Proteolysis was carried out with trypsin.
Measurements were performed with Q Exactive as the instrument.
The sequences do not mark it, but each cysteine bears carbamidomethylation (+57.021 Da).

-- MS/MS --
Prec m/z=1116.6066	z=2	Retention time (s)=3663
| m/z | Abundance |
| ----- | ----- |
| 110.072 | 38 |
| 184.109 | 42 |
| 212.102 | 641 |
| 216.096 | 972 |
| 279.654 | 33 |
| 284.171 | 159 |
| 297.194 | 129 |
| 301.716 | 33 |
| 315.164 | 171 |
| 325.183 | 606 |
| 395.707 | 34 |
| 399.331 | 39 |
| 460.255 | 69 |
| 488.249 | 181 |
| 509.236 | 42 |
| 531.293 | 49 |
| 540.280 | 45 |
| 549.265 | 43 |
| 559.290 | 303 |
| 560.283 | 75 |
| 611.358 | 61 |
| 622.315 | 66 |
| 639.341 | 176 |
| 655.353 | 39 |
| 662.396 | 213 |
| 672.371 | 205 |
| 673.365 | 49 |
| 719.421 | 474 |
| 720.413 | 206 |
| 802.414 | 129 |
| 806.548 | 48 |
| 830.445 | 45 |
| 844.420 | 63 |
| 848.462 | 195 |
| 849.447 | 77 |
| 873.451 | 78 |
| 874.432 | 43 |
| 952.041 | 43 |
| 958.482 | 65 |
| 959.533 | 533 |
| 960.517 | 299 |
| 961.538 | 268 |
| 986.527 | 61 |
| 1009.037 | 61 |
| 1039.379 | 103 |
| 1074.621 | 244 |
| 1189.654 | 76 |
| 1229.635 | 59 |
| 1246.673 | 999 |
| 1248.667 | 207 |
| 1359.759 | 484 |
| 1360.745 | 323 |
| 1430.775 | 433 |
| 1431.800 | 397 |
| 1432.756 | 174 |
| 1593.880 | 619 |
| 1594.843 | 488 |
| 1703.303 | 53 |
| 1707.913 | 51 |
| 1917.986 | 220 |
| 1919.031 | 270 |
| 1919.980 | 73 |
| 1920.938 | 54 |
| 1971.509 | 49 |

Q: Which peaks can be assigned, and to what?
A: y2 284.171 | y6 662.396 | y7 719.421 | y8 848.462 | y9 961.538 | y10 1074.621 | y11 1189.654 | y12 1246.673 | y13 1359.759 | y14 1430.775 | y15 1593.880 | y18++ 959.533 | b2 216.096 | b3 315.164 | b6 639.341 | b7 802.414 | b8 873.451 | b9 986.527 | y8-H2O 830.445 | y12-NH3 1229.635 | b5-NH3 509.236 | b6-NH3 622.315 | internal PN-CO 184.109 | internal PN 212.102 | internal PNI 325.183 | internal PNIY 488.249 | internal PNIYA 559.290 | internal PNIYAI 672.371 | imm(H) 110.072

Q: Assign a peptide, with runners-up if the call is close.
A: TNVPNIYAIGDIIEGPPLAHK
How sure: almost certain